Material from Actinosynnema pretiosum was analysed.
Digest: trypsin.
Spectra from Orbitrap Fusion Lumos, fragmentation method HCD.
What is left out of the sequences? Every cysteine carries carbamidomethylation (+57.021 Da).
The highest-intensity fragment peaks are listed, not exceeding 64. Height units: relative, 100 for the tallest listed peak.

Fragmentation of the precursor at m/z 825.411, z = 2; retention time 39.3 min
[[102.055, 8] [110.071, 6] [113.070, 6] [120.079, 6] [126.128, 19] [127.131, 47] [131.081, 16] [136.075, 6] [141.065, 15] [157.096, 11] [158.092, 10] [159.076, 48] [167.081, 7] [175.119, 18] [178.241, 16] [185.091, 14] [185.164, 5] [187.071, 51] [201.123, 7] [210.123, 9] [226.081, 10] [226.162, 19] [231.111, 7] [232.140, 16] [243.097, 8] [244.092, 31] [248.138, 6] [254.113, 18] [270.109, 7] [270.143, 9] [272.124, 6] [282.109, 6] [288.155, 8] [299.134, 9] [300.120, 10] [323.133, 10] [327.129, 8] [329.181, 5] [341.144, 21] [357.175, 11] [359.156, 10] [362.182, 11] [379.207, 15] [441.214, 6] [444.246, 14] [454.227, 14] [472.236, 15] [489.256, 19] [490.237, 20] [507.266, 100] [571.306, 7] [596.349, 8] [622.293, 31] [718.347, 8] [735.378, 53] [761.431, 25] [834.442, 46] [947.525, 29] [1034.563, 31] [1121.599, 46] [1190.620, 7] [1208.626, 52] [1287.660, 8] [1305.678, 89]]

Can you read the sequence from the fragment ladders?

With m/z 825.411 and charge 2+, the precursor has a neutral mass of 1648.807 Da.

Stepping through the y ions from the C-terminus, beginning from water plus a proton (19.018):
y1 175.119: +156.101 = R
y2 232.140: +57.021 = G
y3 379.207: +147.067 = F
y4 507.266: +128.059 = Q
y5 622.293: +115.027 = D
y6 735.378: +113.085 = L/I
y7 834.442: +99.064 = V
y8 947.525: +113.083 = L/I
y9 1034.563: +87.038 = S
y10 1121.599: +87.036 = S
y11 1208.626: +87.027 = S
y12 1305.678: +97.052 = P
Step from the last y ion to MH+: 344.14 = an unresolved gap

The b ladder begins at 1.007 (a proton) and is read from the N-terminus:
b(n) 187.071: +186.064 = a gap, perhaps W, or A + D, or E + G
b(n) 244.092: +57.021 = G

Across the two ladders, b 244.092 to the complement of y 1305.678: 101.05 = T

What the steps support is [186.064]GTPSSSLVLDQFGR; they leave the rest open. Leu and Ile weigh the same, so both are written L.

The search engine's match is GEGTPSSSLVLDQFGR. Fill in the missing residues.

GE accounts for the 186.064 gap (calc. 186.064).
Its calculated mass is 1648.806 Da, and the precursor gives 1648.807.

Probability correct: 99%
Peaks accounted for:
- 102.055: immonium E
- 120.079: immonium F
- 157.096: internal-PS-CO
- 158.092: y1-NH3+
- 159.076: a2+
- 167.081: internal-PS-H2O
- 175.119: y1+
- 185.091: internal-PS
- 187.071: b2+
- 201.123: internal-SL
- 226.081: b3-H2O+
- 232.140: y2+
- 244.092: b3+
- 254.113: internal-PSS-H2O
- 270.143: internal-SSL-H2O
- 272.124: internal-PSS
- 288.155: internal-SSL
- 327.129: b4-H2O+
- 357.175: internal-LDQ
- 359.156: internal-PSSS
- 362.182: y3-NH3+
- 379.207: y3+
- 472.236: internal-PSSSL
- 489.256: y4-H2O+
- 490.237: y4-NH3+
- 507.266: y4+
- 571.306: internal-PSSSLV
- 622.293: y5+
- 718.347: y6-NH3+
- 735.378: y6+
- 834.442: y7+
- 947.525: y8+
- 1034.563: y9+
- 1121.599: y10+
- 1190.620: y11-H2O+
- 1208.626: y11+
- 1287.660: y12-H2O+
- 1305.678: y12+